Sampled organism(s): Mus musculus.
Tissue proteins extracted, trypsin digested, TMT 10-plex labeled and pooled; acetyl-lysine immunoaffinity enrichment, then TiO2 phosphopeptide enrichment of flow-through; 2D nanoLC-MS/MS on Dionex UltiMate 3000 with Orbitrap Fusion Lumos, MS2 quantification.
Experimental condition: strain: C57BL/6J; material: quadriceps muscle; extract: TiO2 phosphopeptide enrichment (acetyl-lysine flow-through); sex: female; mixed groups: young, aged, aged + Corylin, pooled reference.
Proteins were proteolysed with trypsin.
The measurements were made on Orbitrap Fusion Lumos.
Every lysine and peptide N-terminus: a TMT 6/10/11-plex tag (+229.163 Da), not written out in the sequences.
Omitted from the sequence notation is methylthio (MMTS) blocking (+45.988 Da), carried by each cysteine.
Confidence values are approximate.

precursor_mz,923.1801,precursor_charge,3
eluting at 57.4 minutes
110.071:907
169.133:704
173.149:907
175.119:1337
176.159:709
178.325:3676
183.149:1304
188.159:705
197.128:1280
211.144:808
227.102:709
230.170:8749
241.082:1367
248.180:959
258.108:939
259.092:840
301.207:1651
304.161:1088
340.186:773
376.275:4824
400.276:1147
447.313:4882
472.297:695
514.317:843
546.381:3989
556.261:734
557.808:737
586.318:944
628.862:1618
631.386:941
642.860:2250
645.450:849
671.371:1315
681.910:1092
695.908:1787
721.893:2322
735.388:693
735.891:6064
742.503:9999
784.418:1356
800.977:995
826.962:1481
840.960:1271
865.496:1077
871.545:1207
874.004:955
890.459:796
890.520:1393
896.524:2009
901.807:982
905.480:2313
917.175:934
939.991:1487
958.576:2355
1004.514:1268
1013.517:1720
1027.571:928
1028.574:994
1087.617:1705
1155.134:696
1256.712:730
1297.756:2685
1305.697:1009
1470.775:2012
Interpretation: AVNKY[Phospho]GIGEPLESEPVVAK
Match confidence: secure
Theoretical neutral mass: 2766.5177 Da | Mass error: +0.3 ppm | Share of listed intensity explained: 68% | Cleavages seen: 17 of 18 | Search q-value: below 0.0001 | Protein match: Titin (Ttn, A2ASS6) | Location: 28831-28849 | Organism: Mus musculus
Peak identities: PV-CO internal (169.133); PL-CO internal (183.149); PV internal (197.128); PL internal (211.144); EP internal (227.102); cleaved tag (230.170); b(1) (301.207); EPL internal (340.186); y(1) (376.275); b(2) (400.276); y(2) (447.313); b(3) (514.317); y(3) (546.381); PLESE internal (556.261); b(5)^2 (557.808); b(6)^2 (586.318); b(7)^2 (642.860); y(4) (645.450); b(8)^2 (671.371); b(9)^2 (735.891); y(5) (742.503); b(10)^2 (784.418); b(11)^2 (840.960); y(6) (871.545); precursor-H3PO4^3 (890.520); b(12)^2 (905.480); precursor-H2O^3 (917.175); b(13)-H2O^2 (939.991); y(7) (958.576); b(14)-H2O^2 (1004.514); b(14)^2 (1013.517); y(8) (1087.617); y(10) (1297.756); b(9) (1470.775)